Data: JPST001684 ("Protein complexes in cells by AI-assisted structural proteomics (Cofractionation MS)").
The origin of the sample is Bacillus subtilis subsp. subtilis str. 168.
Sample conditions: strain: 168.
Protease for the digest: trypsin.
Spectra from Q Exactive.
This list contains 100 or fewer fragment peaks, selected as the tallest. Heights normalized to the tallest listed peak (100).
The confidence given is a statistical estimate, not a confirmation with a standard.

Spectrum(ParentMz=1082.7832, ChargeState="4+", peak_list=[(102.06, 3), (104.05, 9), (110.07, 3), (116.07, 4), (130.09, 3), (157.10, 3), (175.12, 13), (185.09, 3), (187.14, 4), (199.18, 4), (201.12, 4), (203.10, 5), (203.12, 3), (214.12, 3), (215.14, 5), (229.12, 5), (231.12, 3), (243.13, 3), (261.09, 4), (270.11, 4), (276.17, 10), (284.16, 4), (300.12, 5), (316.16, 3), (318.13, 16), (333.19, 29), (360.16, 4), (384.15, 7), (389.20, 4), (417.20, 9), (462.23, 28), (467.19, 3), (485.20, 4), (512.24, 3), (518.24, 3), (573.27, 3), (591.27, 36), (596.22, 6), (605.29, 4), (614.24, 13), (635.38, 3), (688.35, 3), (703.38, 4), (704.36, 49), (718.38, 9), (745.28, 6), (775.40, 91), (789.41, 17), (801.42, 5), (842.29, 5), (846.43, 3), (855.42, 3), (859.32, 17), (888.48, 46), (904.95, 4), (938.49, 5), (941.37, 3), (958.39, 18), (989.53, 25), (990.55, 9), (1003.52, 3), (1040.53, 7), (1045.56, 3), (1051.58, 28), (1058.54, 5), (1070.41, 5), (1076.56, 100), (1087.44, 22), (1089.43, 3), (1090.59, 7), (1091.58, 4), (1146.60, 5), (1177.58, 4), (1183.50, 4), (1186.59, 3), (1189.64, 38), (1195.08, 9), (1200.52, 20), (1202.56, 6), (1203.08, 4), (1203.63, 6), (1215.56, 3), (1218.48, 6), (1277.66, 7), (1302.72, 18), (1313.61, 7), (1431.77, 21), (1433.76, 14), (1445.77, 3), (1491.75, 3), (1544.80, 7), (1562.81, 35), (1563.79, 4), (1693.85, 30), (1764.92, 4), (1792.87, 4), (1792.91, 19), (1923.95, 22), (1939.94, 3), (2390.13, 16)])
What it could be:
#1 TTDVTGIIHLPEGVEMVMPGDNTEM[Oxidation]NVELISTIAIEEGTR (uncertain)
#2 TTDVTGIIHLPEGVEMVM[Oxidation]PGDNTEMNVELISTIAIEEGTR (uncertain)
Organism: Bacillus subtilis; Neutral mass: 4327.104 Da
Fragment ions (best match): 102.06 [E immonium]; 104.05 [M immonium]; 110.07 [H immonium]; 157.10 [int GV]; 175.12 [y1]; 185.09 [b2-H2O]; 187.14 [int TI-CO]; 201.12 [int VT]; 203.10 [b2]; 203.12 [int MV-CO]; 214.12 [int NV]; 215.14 [int TI]; 229.12 [int VE]; 231.12 [int MV]; 243.13 [int EL]; 261.09 [int EM]; 270.11 [int PGD]; 276.17 [y2]; 300.12 [b3-H2O]; 316.16 [int TDV]; 318.13 [b3]; 333.19 [y3]; 360.16 [int VEM]; 384.15 [int PGDN]; 389.20 [a4]; 417.20 [b4]; 462.23 [y4]; 485.20 [int PGDNT]; 512.24 [int PEGVE]; 518.24 [b5]; 591.27 [y5]; 614.24 [int PGDNTE]; 688.35 [b7]; 704.36 [y6]; 775.40 [y7]; 888.48 [y8]; 938.49 [b9]; 989.53 [y9]; 990.55 [y9 iso1]; 1051.58 [b10]; 1058.54 [y10-H2O]; 1076.56 [y10]; 1189.64 [y11]; 1203.08 [y22^2]; 1277.66 [b12]; 1302.72 [y12]; 1431.77 [y13]; 1433.76 [b14]; 1544.80 [b15-H2O]; 1562.81 [b15]; 1563.79 [b15 iso1]; 1693.85 [b16]; 1764.92 [a17]; 1792.91 [b17]; 1923.95 [b18]; 2390.13 [b23-H2O]